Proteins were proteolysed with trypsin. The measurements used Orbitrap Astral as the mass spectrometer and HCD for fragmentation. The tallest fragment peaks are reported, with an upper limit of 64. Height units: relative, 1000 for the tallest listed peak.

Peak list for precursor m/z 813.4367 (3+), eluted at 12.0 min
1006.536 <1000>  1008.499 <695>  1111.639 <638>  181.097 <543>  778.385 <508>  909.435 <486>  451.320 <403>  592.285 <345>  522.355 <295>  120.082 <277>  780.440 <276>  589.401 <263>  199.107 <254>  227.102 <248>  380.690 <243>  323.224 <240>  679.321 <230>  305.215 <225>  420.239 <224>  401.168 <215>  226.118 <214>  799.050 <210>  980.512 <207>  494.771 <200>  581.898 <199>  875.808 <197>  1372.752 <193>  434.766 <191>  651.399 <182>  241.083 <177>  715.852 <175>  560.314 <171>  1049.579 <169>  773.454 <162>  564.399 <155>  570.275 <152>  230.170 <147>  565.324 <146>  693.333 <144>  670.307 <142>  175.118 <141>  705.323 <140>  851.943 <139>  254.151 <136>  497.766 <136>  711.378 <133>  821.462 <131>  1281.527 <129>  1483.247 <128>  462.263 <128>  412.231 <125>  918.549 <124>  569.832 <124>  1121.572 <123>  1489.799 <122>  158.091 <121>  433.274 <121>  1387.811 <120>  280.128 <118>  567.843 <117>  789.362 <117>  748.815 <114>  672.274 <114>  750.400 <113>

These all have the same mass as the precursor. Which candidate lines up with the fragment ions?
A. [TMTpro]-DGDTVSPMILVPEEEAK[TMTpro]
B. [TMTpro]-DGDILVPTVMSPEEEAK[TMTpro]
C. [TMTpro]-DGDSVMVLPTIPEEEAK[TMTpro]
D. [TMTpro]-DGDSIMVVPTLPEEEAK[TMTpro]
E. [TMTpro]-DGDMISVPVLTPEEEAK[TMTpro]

It is C, [TMTpro]-DGDSVMVLPTIPEEEAK[TMTpro]. How many b and y ions does each candidate match? 8 for A, 7 for B, 13 for C, 10 for D and 7 for E.

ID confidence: confident, 99%
Fragment ions:
451.320 → y1
522.355 → y2
651.399 → y3
780.440 → y4
1006.536 → y6
560.314 → y7++
420.239 → b1
592.285 → b3
679.321 → b4
778.385 → b5
909.435 → b6
1008.499 → b7
1121.572 → b8
494.771 → y6-H2O++
305.215 → cleaved tag